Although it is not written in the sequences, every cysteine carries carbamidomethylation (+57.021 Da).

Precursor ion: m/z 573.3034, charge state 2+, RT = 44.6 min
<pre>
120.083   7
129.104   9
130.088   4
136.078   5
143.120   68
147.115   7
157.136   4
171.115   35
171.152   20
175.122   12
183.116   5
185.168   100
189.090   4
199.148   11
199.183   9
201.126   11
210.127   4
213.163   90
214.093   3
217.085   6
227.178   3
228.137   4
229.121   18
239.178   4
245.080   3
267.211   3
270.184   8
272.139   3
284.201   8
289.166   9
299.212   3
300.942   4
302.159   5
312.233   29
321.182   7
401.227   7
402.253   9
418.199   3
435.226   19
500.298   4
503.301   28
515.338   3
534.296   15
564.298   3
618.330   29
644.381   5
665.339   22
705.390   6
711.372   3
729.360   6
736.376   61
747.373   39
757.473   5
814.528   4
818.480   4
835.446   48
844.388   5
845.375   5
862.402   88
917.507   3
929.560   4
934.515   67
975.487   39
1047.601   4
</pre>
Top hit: GLLDEDTLNR
Confidence in the match: firm
Runners-up: none found
Modifications: none
Calculated mass: 1144.5724 Da
Precursor error: +17.3 ppm
Matched intensity: 36%
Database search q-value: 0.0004
Observed mass: 1144.592 Da
Residues the ladder does not order: G1-L2
Ion assignments: 862.402 = y7, 143.120 = a2, 747.373 = y6, 975.487 = y8, 171.115 = b2, 618.330 = y5, 503.301 = y4, 175.122 = y1, 289.166 = y2, 402.253 = y3, 284.201 = b3, 729.360 = y6-H2O, 844.388 = y7-H2O, 845.375 = y7-NH3, 272.139 = y2-NH3, 564.298 = parent-H2O²⁺

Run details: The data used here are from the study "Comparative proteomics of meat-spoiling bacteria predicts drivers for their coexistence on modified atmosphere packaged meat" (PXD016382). Sample details: material: bacterial cells; medium: meat simulation medium; time: exponential growth phase. Protease: trypsin. Instrument: Q Exactive HF-X, HCD.